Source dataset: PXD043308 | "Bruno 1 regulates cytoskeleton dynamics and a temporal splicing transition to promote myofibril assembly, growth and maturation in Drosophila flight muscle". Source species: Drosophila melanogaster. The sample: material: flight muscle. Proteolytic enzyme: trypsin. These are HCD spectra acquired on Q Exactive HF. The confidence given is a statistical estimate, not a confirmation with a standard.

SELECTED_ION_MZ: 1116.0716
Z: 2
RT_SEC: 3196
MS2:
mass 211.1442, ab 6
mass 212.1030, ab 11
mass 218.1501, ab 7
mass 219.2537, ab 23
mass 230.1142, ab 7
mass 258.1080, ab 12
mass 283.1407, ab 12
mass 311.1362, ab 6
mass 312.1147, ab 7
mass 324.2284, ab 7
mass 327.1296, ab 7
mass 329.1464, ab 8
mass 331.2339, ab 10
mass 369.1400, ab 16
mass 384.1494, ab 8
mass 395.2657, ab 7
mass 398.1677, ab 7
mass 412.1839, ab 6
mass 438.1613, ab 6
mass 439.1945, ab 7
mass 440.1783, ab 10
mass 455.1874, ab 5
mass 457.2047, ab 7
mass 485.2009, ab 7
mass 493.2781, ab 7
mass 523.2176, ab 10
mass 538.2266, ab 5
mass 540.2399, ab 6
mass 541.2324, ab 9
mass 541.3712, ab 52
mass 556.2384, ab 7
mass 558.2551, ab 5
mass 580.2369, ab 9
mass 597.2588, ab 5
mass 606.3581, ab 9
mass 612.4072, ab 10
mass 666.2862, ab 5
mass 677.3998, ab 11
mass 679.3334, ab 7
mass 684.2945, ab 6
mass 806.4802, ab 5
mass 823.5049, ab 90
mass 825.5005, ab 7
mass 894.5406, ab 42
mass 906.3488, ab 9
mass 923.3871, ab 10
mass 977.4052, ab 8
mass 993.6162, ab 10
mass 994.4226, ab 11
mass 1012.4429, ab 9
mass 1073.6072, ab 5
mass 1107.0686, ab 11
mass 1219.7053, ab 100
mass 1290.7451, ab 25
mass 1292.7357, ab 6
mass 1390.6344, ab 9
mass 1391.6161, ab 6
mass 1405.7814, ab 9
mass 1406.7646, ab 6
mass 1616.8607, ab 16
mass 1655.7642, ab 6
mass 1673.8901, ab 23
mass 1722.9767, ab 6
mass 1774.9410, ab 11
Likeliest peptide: QEAGATGPNDAPEVAPNAPLLAK
P(correct): 99%
Modifications: none; Precursor error: +2.5 ppm; Matched intensity: 79%; Backbone bonds with an ion: 15 of 22; Protein match: Mitochondrial import inner membrane translocase subunit TIM50-C (ttm50, Q9W4V8); Position in protein: 88-110; Species: Drosophila melanogaster; Observed mass: 2230.129 Da; Residues whose order the peaks leave open: Q1-E2, G4-A5, P8-N9, P12-E13, P16-N17, P19-L20, A22-K23
Peak annotations:
218.1501 → y2
331.2339 → y3
541.3712 → y5
612.4072 → y6
823.5049 → y8
894.5406 → y9
993.6162 → y10
1219.7053 → y12
1290.7451 → y13
1405.7814 → y14
1616.8607 → y16
1673.8901 → y17
1774.9410 → y18
258.1080 → b2
329.1464 → b3
457.2047 → b5
558.2551 → b6
1012.4429 → b11
806.4802 → y8-NH3
311.1362 → b3-H2O
369.1400 → b4-NH3
439.1945 → b5-H2O
440.1783 → b5-NH3
540.2399 → b6-H2O
541.2324 → b6-NH3
597.2588 → b7-H2O
923.3871 → b10-H2O
994.4226 → b11-H2O
1390.6344 → b15-H2O
1391.6161 → b15-NH3
230.1142 → a2
1107.0686 → p-H2O^2+
211.1442 → internal PL
212.1030 → internal PN
283.1407 → internal APN
324.2284 → internal PLL
327.1296 → internal PND
384.1494 → internal GPND
395.2657 → internal APLL
398.1677 → internal PNDA
493.2781 → internal PNAPL
606.3581 → internal PNAPLL